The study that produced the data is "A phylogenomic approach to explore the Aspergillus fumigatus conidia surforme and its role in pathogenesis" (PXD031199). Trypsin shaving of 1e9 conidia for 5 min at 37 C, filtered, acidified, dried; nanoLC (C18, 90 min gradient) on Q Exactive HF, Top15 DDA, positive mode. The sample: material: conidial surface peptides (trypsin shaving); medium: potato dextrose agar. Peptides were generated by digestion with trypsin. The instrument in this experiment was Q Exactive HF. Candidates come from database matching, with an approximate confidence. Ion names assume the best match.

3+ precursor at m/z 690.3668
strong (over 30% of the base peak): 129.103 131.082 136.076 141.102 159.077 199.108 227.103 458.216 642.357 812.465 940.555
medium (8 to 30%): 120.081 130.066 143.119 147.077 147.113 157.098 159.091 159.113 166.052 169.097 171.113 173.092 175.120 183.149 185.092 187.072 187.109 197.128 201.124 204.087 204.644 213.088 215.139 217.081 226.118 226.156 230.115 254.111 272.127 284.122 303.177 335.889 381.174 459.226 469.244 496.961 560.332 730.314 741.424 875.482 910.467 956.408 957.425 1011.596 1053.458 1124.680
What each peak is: 175.120 y1, 303.177 y2, 642.357 y5, 741.424 y6, 812.465 y7, 940.555 y8, 1011.596 y9, 1124.680 y10, 159.077 b2, 230.115 b3, 131.082 a2
Top candidate: SAAPESTTAELAKAVPLEQR, secure, 99%
Precursor error: -0.7 ppm | Observed mass: 2068.079 Da | Peptide ends: one end was not made by the enzyme